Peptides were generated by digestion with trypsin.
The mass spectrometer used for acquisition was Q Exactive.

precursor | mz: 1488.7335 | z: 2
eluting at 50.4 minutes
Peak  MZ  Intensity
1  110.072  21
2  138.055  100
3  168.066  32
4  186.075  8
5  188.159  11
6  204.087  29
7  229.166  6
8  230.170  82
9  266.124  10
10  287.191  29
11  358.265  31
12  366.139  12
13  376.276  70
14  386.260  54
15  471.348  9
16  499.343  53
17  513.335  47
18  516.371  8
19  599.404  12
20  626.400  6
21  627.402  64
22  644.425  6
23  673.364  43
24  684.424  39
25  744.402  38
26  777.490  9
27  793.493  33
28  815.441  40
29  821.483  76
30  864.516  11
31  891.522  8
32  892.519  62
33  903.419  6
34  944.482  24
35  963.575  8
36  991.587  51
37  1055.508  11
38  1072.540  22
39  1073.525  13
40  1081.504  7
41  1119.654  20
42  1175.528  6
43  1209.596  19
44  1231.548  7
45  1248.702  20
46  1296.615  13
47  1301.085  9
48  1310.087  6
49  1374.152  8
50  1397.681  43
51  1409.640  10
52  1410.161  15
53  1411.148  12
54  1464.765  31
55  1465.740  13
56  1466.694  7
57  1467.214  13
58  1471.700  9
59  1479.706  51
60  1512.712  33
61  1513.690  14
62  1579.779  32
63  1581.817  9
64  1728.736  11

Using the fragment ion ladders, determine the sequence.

A precursor at m/z 1488.7335 with charge 2+ means a neutral mass of 2975.452 Da.

With water plus a proton (19.018) as the starting point, the y ladder from the C-terminus reads:
y1 376.276: +357.258 = K(+229.16)
y2 513.335: +137.059 = H
y3 673.364: +160.029 = C(+57.02)
y4 744.402: +71.038 = A
y5 815.441: +71.039 = A
y6 944.482: +129.041 = E
y7 1072.540: +128.058 = Q
y8 1209.596: +137.056 = H
y10 1397.681: +188.085 = tentatively S + T, order unknown
y11 1512.712: +115.031 = D
From the final y ion to the full peptide (MH+): 1463.75 = a gap, not read here

Starting from a proton (1.007), the b series reads from the N-terminus:
b1 287.191: +286.184 = G with the terminal +229.16
b2 386.260: +99.069 = V
b3 499.343: +113.083 = L/I
b4 627.402: +128.059 = Q
b5 684.424: +57.022 = G
b6 821.483: +137.059 = H
b7 892.519: +71.036 = A
b8 991.587: +99.068 = V
b9 1119.654: +128.067 = Q
b ion 1464.765: +345.111 = a gap, not read here
b ion 1579.779: +115.014 = D

These singly charged ions give only part of the sequence: [TMT6plex]-GVLQGHAVQ(345.111 Da)D(188.085 Da)HQEAAC[Carbamidomethyl]HK[TMT6plex]. Read L as L or I.

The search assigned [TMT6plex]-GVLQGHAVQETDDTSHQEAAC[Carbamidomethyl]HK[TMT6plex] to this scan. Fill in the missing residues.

ETD accounts for the 345.111 gap (calc. 345.117).
TS accounts for the 188.085 gap (calc. 188.080).
The peptide's calculated mass is 2975.456 Da.

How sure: 99%
Identified fragments:
| m/z | ion |
|---|---|
| 110.072 | H immonium |
| 230.170 | tag ion |
| 266.124 | internal HQ |
| 287.191 | b1 |
| 358.265 | a2 |
| 376.276 | y1 |
| 386.260 | b2 |
| 471.348 | a3 |
| 499.343 | b3 |
| 513.335 | y2 |
| 599.404 | a4 |
| 627.402 | b4 |
| 673.364 | y3 |
| 684.424 | b5 |
| 744.402 | y4 |
| 793.493 | a6 |
| 815.441 | y5 |
| 821.483 | b6 |
| 892.519 | b7 |
| 944.482 | y6 |
| 991.587 | b8 |
| 1055.508 | y7-NH3 |
| 1072.540 | y7 |
| 1119.654 | b9 |
| 1175.528 | y19^2+ |
| 1209.596 | y8 |
| 1397.681 | y10 |
| 1464.765 | b12 |
| 1512.712 | y11 |
| 1579.779 | b13 |